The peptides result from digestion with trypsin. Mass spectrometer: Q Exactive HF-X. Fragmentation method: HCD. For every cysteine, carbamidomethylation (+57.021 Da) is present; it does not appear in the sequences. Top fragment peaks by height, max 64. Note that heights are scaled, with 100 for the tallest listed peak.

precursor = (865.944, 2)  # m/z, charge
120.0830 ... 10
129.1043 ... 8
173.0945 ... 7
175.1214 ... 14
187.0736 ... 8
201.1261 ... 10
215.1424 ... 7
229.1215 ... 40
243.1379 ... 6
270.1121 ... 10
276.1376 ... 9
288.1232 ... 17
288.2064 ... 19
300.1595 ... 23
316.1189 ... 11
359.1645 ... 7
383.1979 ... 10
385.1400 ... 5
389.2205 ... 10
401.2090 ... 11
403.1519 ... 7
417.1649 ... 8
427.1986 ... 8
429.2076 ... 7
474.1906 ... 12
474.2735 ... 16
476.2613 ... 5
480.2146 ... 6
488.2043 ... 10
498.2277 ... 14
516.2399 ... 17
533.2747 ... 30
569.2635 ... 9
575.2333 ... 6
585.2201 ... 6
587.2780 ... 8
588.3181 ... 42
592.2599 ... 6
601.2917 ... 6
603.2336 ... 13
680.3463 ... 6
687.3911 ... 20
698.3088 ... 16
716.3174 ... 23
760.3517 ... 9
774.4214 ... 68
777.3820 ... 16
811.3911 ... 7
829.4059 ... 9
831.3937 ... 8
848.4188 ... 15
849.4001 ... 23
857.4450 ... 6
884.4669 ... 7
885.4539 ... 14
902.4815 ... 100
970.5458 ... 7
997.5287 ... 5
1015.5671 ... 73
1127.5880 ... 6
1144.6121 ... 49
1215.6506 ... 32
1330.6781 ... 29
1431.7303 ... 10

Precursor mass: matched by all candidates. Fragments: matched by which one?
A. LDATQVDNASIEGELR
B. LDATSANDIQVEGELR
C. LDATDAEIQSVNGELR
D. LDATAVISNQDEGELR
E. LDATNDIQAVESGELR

C, that is, LDATDAEIQSVNGELR. b and y ions matched to peaks: 8 for A, 8 for B, 19 for C, 9 for D and 8 for E.

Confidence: very strong
Assignments: 175.1214 y1 | 288.2064 y2 | 474.2735 y4 | 588.3181 y5 | 687.3911 y6 | 774.4214 y7 | 902.4815 y8 | 1015.5671 y9 | 1144.6121 y10 | 1215.6506 y11 | 1330.6781 y12 | 1431.7303 y13 | 229.1215 b2 | 300.1595 b3 | 401.2090 b4 | 516.2399 b5 | 587.2780 b6 | 716.3174 b7 | 829.4059 b8 | 884.4669 y8-18 | 885.4539 y8-17 | 1127.5880 y10-17 | 383.1979 b4-18 | 498.2277 b5-18 | 569.2635 b6-18 | 698.3088 b7-18 | 811.3911 b8-18 | 201.1261 a2 | 173.0945 internal AT | 187.0736 internal DA | 215.1424 internal EI-28 | 243.1379 internal EI | 270.1121 internal DAT-18 | 288.1232 internal DAT | 316.1189 internal DAE | 403.1519 internal DATD | 417.1649 internal TDAE